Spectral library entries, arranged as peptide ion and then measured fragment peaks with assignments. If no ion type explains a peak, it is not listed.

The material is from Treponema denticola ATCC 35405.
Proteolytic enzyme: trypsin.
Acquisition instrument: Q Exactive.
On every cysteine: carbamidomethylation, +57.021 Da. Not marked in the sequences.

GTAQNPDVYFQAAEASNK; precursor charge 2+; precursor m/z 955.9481
    m/z 129.102 intensidad 38 "y1-18"
    m/z 141.066 intensidad 30 "b2-18"
    m/z 159.076 intensidad 36 "b2"
    m/z 200.103 intensidad 93 "int(AQ)"
    m/z 212.103 intensidad 100 "b3-18"
    m/z 213.087 intensidad 62 "int(PD)"
    m/z 243.109 intensidad 41 "int(QN)"
    m/z 261.155 intensidad 33 "y2"
    m/z 312.155 intensidad 61 "int(PDV)"
    m/z 314.146 intensidad 23 "int(AQN)"
    m/z 340.161 intensidad 30 "b4-18"
    m/z 348.188 intensidad 48 "y3"
    m/z 358.172 intensidad 21 "b4"
    m/z 419.225 intensidad 69 "y4"
    m/z 439.199 intensidad 21 "int(YFQ)"
    m/z 454.200 intensidad 21 "b5-18"
    m/z 455.188 intensidad 35 "b5-17"
    m/z 475.219 intensidad 32 "int(PDVY)"
    m/z 548.267 intensidad 46 "y5"
    m/z 619.304 intensidad 62 "y6"
    m/z 690.341 intensidad 73 "y7"
    m/z 750.345 intensidad 21 "int(PDVYFQ)"
    m/z 801.373 intensidad 28 "y8-17"
    m/z 818.400 intensidad 35 "y8"
    m/z 965.467 intensidad 65 "y9"
    m/z 1128.532 intensidad 69 "y10"
    m/z 1227.599 intensidad 26 "y11"
    m/z 1439.679 intensidad 92 "y13"
Confidence: near certain, 99%

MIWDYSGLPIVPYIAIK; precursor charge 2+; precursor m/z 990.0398
    m/z 129.102 intensidad 27 "y1-18"
    m/z 136.076 intensidad 36 "Y immonium"
    m/z 147.113 intensidad 20 "y1"
    m/z 159.092 intensidad 96 "W immonium"
    m/z 217.137 intensidad 73 "a2"
    m/z 245.132 intensidad 28 "b2"
    m/z 258.144 intensidad 16 "int(SGL)"
    m/z 310.212 intensidad 31 "int(PIV)"
    m/z 331.234 intensidad 21 "y3"
    m/z 374.208 intensidad 48 "int(PYI)"
    m/z 415.196 intensidad 13 "int(IWD)"
    m/z 444.319 intensidad 16 "y4"
    m/z 445.243 intensidad 76 "int(PYIA)"
    m/z 465.174 intensidad 12 "int(WDY)"
    m/z 546.237 intensidad 12 "b4"
    m/z 558.329 intensidad 23 "int(PYIAI)"
    m/z 704.434 intensidad 100 "y6"
    m/z 803.503 intensidad 12 "y7"
    m/z 1013.640 intensidad 43 "y9"
Confidence: near certain, 99%

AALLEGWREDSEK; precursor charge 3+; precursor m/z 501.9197
    m/z 129.102 intensidad 100 "y1-18"
    m/z 130.086 intensidad 69 "y1-17"
    m/z 143.082 intensidad 49 "b2"
    m/z 147.113 intensidad 71 "y1"
    m/z 157.134 intensidad 52 "int(AL-28)"
    m/z 159.092 intensidad 27 "W immonium"
    m/z 185.128 intensidad 39 "int(AL)"
    m/z 199.181 intensidad 83 "int(LL-28)"
    m/z 215.139 intensidad 29 "int(LE-28)"
    m/z 227.175 intensidad 24 "int(LL)"
    m/z 243.133 intensidad 20 "int(LE)"
    m/z 256.165 intensidad 16 "b3"
    m/z 258.144 intensidad 19 "y2-18"
    m/z 363.188 intensidad 34 "y3"
    m/z 503.732 intensidad 31 "y8^2+"
    m/z 559.252 intensidad 15 "y9-18^2+"
    m/z 568.254 intensidad 25 "y9^2+"
    m/z 624.798 intensidad 31 "y10^2+"
    m/z 1006.459 intensidad 43 "y8"
    m/z 1117.495 intensidad 17 "y9-18"
    m/z 1135.501 intensidad 43 "y9"
    m/z 1248.586 intensidad 15 "y10"
Confidence: near certain, 99%

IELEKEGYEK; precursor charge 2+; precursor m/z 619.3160
    m/z 129.102 intensidad 100 "y1-18"
    m/z 130.086 intensidad 37 "y1-17"
    m/z 136.076 intensidad 45 "Y immonium"
    m/z 147.113 intensidad 43 "y1"
    m/z 215.139 intensidad 40 "a2"
    m/z 225.122 intensidad 11 "b2-18"
    m/z 243.133 intensidad 27 "b2"
    m/z 258.145 intensidad 13 "y2-18"
    m/z 496.240 intensidad 10 "y4"
    m/z 625.280 intensidad 11 "y5"
    m/z 753.385 intensidad 12 "y6"
    m/z 882.416 intensidad 8 "y7"
    m/z 995.504 intensidad 10 "y8"
Confidence: very likely, 90%